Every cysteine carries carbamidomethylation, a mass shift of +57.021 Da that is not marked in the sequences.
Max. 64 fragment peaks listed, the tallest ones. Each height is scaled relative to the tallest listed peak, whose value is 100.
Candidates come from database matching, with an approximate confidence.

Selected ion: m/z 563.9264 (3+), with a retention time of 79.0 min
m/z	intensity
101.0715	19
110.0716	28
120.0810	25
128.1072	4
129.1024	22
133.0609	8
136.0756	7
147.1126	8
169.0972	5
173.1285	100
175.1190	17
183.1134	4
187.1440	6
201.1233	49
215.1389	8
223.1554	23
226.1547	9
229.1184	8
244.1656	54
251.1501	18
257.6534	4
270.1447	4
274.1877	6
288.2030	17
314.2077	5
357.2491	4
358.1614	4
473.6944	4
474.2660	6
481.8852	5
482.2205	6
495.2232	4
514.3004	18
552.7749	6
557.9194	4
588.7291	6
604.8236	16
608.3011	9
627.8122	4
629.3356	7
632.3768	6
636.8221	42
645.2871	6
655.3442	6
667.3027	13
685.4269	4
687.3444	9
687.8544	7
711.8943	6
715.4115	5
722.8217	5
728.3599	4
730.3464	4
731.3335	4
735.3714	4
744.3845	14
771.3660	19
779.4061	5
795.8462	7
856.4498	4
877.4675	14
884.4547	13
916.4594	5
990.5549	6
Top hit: VEQPVEPETEPELR + a calcium ion in place of two protons (+37.947 Da) (site open) (fairly confident)
Interpreted peaks:
imm(Q)	101.0715
y1	175.1190
a2	201.1233
b2	229.1184
y4^2	257.6534
y2	288.2030
y4	514.3004
precursor-18^3	557.9194
y11^2	667.3027
y12-17^2	722.8217
y12^2	731.3335
y6	744.3845
y13^2	795.8462

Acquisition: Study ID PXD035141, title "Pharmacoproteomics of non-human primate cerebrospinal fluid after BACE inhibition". The sample is from Macaca mulatta. Sample conditions: material: cerebrospinal fluid. Enzymatic digestion was performed using trypsin. Measured on Q Exactive (HCD).